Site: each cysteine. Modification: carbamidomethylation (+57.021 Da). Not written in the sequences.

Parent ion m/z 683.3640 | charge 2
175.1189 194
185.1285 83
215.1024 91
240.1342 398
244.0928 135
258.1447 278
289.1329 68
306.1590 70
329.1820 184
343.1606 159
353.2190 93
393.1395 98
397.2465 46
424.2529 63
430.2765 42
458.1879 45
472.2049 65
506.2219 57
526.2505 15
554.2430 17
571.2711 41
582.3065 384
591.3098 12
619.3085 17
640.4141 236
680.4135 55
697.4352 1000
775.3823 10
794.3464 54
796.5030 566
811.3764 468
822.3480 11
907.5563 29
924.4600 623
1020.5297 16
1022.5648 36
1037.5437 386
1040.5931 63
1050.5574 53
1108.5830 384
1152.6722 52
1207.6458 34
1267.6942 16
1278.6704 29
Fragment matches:
y1+ +R	175.12
y2+ +M	306.16
y4+ +YI	582.31
y6+ +ND	811.38
y7+ +I	924.46
y8+ +L	1037.54
y9+ +A	1108.58
y10+ +V	1207.65
b3+ +ASV	258.14
b4+ +A	329.18
y2-NH3+	289.13
y6-NH3+	794.35
b3-H2O+	240.13
b5-H2O+	424.25
int. AL	185.13
int. IND	343.16
int. NDY	393.14
int. INDY	506.22
First choice: ASVALINDYIMR
Est. probability: 99%
Error: +0.9 ppm | From protein: Protein Z-dependent protease inhibitor (serpina10b, A0A1S3SPJ9) | Residues: 158-169
Probably co-isolated: VDINEVGPLALAR (2+, m/z 683.89): b2+ 215.10, y4+ 430.28, b5+ 571.27, y6+ 640.41, y7+ 697.44, y8+ 796.50, y11+ 1152.67, y12+ 1267.69

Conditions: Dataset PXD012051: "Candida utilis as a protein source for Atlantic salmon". Source species: Salmo salar. Digestion protease: trypsin. The experiment used Q Exactive as its mass spectrometer.